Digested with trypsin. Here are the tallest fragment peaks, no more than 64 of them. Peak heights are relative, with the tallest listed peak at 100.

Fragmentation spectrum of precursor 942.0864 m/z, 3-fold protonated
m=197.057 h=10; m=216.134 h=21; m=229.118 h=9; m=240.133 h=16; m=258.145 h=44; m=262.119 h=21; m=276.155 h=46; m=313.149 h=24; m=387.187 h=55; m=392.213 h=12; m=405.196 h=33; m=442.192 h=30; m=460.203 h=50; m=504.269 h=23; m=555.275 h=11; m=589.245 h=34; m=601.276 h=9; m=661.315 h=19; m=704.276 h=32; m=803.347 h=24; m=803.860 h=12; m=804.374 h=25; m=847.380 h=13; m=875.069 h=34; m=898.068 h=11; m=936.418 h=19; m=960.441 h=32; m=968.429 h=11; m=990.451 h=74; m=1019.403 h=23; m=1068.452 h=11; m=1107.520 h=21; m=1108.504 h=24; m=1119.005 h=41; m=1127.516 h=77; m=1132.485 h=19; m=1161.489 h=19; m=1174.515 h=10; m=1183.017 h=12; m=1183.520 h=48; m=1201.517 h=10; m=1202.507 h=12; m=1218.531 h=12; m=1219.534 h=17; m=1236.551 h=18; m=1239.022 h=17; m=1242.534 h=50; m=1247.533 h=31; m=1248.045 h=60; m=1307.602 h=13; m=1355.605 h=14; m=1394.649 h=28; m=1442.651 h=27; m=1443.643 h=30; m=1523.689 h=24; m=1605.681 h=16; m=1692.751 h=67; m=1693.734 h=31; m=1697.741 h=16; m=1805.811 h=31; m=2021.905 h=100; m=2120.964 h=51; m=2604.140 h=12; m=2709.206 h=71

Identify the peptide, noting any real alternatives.
DSKEEDVSEISYSLDHGENWVEEK
Match confidence: 0.99
Next best: n/a

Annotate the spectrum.
2021.905 = y17 | 1127.516 = y9 | 990.451 = y8 | 2709.206 = y23 | 1692.751 = y14 | 1248.045 = y21^2 iso1 | 387.187 = y3-18 | 2120.964 = y18 | 1242.534 = y10 | 460.203 = b4 | 276.155 = y2 | 258.145 = y2-18 | 589.245 = b5 | 405.196 = y3 | 704.276 = b6 | 1247.533 = y21^2 | 1805.811 = y15 | 442.192 = b4-18 | 1443.643 = y12 iso1 | 1442.651 = y12 | 804.374 = y6 | 313.149 = b3-18 | 803.347 = b7 | 504.269 = y4 | 1019.403 = b9 | 216.134 = internal SK | 1132.485 = b10 | 936.418 = precursor-17^3 | 1239.022 = y21-17^2 | 1219.534 = b11 | 1697.741 = b15 | 1355.605 = y11 | 1183.017 = y20^2 | 1202.507 = b11-17 | 2604.140 = y22-18 | 1201.517 = b11-18 | 1174.515 = y20-17^2 | 229.118 = internal LD | 601.276 = b11-18^2
Apparently also in the isolation window: GGFVESAQFGSNFYGTSK, 2+, precursor 941.93. Ions: 262.119 = b3 | 392.213 = y4 | 555.275 = y5 | 960.441 = y9